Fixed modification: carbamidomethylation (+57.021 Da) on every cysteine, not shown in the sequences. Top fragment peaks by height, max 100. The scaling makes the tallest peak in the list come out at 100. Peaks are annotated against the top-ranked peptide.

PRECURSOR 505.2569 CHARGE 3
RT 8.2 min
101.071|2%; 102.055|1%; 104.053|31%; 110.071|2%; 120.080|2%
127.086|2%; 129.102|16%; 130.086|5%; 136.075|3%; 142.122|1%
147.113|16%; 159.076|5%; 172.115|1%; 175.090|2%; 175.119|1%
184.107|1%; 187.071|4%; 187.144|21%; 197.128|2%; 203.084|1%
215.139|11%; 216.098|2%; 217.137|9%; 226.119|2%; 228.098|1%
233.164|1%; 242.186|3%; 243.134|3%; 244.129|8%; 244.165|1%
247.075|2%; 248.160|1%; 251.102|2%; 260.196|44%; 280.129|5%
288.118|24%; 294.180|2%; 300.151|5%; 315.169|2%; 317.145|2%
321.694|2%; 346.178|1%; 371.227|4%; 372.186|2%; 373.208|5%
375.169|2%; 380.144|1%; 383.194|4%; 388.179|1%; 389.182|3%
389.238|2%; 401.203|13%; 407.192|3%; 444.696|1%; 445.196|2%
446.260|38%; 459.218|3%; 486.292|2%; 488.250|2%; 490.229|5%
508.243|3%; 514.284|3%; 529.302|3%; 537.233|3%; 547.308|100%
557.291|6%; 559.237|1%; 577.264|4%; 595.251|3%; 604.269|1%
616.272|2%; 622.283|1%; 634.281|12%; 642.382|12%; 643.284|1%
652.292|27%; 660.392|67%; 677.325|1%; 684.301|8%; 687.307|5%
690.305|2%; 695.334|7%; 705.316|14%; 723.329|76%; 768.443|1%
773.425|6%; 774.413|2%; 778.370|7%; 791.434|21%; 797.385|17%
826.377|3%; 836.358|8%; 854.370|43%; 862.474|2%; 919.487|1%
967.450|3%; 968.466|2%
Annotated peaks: y1 +K (147.113) | y2 +L (260.196) | y3 +E (389.238) | y4 +G (446.260) | y5 +T (547.308) | y6 +L (660.392) | y7 +M (791.434) | y8 +A (862.474) | y9 +G (919.487) | b2 +KD (244.129) | b3 +Y (407.192) | b4 +T (508.243) | b6 +SG (652.292) | b7 +A (723.329) | b8 +M (854.370) | b9 +L (967.450) | y1-H2O (129.102) | y1-NH3 (130.086) | y2-H2O (242.186) | y3-H2O (371.227) | y5-H2O (529.302) | y6-H2O (642.382) | y6-H2O++ (321.694) | y7-H2O (773.425) | y7-NH3 (774.413) | b2-H2O (226.119) | b3-H2O (389.182) | b4-H2O (490.229) | b5-H2O (577.264) | b6-H2O (634.281) | b7-H2O (705.316) | b8-H2O (836.358) | a7 (695.334) | a8 (826.377) | internal-TG (159.076) | internal-AM-CO (175.090) | internal-GE (187.071) | internal-LT-CO (187.144) | internal-LT-H2O (197.128) | internal-AM (203.084) | internal-LT (215.139) | internal-SGA (216.098) | internal-EL (243.134) | internal-TGE (288.118) | internal-TSGA (317.145) | internal-MLT (346.178) | internal-DYT (380.144) | internal-LTGE (401.203) | imm. E (102.055) | imm. M (104.053) | imm. Y (136.075)
ID: KDYTSGAMLTGELK 0.99
Theoretical neutral mass: 1512.7494 Da; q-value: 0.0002; Precursor neutral mass: 1512.749 Da

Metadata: Protease for the digest: trypsin. Instrument: Orbitrap Fusion Lumos.